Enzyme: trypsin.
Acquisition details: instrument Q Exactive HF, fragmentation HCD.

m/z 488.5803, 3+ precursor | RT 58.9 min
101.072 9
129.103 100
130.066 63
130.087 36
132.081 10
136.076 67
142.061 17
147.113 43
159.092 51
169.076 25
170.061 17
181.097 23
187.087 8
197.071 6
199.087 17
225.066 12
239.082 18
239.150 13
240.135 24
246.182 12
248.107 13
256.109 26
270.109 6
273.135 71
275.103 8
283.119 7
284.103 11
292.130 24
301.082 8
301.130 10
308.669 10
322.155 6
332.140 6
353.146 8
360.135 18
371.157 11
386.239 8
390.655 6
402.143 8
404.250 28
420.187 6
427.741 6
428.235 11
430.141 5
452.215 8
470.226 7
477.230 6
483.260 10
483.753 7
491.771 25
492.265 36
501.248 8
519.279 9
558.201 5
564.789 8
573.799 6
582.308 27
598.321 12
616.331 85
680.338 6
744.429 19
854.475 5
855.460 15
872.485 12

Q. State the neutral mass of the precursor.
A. 1462.719 Da. Working: subtract the proton mass 1.00728 from the m/z, then multiply by 3.

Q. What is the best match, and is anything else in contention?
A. NWYQQKPDGTVK (firm)

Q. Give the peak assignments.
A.
y1+	147.113
y2+	246.182
y4+	404.250
y5+	519.279
y6+	616.331
y6++	308.669
y7+	744.429
y8+	872.485
y10++	582.308
b2+	301.130
y1-H2O+	129.103
y1-NH3+	130.087
y4-H2O+	386.239
y6-H2O+	598.321
y8-H2O+	854.475
y8-NH3+	855.460
y8-H2O++	427.741
y8-NH3++	428.235
y9-H2O++	491.771
y9-NH3++	492.265
y10-NH3++	573.799
b2-H2O+	283.119
b2-NH3+	284.103
a2+	273.135
int PDG	270.109
int YQ	292.130
int PDGT	371.157
int YQQ	420.187
int PDGTV	470.226
immonium Q	101.072
immonium Y	136.076
immonium W	159.092